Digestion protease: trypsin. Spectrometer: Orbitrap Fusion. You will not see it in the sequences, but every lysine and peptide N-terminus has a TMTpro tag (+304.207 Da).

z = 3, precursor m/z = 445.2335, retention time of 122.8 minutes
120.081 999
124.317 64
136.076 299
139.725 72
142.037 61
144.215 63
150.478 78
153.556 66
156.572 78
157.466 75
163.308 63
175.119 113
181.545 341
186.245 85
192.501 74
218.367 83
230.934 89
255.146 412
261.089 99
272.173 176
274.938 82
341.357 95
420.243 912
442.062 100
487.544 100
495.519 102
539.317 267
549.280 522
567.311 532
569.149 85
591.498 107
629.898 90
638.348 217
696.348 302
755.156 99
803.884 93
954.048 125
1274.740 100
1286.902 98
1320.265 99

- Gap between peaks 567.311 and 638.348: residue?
  The gap equals 71.037 and corresponds to alanine (A), which has a residue mass of 71.037.

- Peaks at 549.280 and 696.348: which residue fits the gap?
  For a gap of 147.068, the match is phenylalanine (F), with residue mass 147.068.

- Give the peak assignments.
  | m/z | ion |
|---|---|
| 175.119 | y1 +R |
| 272.173 | y2 +P |
| 549.280 | y4 +YN |
| 696.348 | y5 +F |
| 420.243 | b1 +D |
| 567.311 | b2 +F |
| 638.348 | b3 +A |
| 255.146 | y2-NH3 |
| 539.317 | a2 |
| 120.081 | immonium F |
| 136.076 | immonium Y |

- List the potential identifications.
  DFAFYNPR
How sure: firm, 99%

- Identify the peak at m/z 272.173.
  The ion at m/z 272.173 is y2, corresponding to the last 2 residues (PR), charge 1+.

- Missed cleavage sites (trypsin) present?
  None were missed.

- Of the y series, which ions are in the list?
  y1, y2, y4 and y5.

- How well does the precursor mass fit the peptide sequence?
  The calculated value is m/z 445.2335, and the resulting error is 0.0 ppm.